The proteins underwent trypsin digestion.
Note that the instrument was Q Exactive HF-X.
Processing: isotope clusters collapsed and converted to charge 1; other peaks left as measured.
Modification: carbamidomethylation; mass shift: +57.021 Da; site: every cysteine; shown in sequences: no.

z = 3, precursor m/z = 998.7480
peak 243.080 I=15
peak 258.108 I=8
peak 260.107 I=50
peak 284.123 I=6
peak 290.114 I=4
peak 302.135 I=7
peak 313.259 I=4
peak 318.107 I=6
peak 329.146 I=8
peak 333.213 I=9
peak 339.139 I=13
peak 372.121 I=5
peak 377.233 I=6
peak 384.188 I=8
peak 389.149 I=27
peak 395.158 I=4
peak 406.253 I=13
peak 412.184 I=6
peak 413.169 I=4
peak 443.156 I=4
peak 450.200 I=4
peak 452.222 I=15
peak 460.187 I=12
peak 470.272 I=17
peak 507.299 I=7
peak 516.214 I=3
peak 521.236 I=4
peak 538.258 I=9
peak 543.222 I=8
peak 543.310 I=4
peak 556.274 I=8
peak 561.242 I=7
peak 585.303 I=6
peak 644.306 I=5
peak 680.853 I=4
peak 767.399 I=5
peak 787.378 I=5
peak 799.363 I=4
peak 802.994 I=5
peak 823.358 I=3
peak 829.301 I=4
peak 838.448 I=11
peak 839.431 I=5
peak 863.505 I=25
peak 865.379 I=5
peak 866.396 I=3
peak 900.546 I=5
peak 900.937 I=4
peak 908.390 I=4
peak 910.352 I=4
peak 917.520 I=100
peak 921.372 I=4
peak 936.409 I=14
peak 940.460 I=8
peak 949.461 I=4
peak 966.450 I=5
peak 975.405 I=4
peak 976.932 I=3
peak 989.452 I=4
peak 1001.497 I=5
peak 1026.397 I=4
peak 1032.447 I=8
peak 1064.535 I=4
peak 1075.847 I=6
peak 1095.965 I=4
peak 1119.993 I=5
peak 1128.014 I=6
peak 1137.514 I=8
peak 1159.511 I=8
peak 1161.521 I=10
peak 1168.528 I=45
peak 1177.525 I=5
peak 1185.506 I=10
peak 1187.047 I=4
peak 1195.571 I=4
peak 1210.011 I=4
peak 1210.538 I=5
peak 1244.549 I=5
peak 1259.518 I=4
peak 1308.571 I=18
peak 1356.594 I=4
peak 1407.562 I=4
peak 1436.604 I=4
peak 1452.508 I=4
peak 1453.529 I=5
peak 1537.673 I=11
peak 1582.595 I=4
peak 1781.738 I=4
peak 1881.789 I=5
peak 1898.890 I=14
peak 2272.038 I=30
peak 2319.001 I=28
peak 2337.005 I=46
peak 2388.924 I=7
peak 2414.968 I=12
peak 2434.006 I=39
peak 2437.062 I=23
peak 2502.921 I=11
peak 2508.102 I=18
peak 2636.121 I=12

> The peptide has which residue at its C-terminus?
Lysine (K)

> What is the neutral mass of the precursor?
2993.222 Da, i.e. (m/z − 1.00728) × 3.

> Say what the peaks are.
333.21	y3
470.27	y4
585.30	y5
865.38	y7
1259.52	y10
2434.01	y21
260.11	b2
389.15	b3
460.19	b4
767.40	y7-H3PO4
838.45	y8-H3PO4
1001.50	y9-H3PO4
1308.57	y11-H3PO4
1537.67	y13-H3PO4
976.93	y17-H3PO4++
1119.99	y20-H3PO4++
1168.53	y21-H3PO4++
2437.06	y22-H3PO4
2508.10	y23-H3PO4
243.08	b2-NH3
372.12	b3-NH3
443.16	b4-NH3
543.22	b5-H2O
284.12	internal EAT-H2O
302.14	internal EAT
329.15	internal QEA
384.19	internal PSAQ
556.27	internal PSAQAT

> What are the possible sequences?
MQEATPSAQATNETQM(ox)CYAS(ph)LDHSVK (99%)

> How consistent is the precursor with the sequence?
Computed m/z 998.7487, giving -0.7 ppm error.

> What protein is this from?
T-cell receptor-associated transmembrane adapter 1 (TRAT1, Q6PIZ9), residues 93 to 118.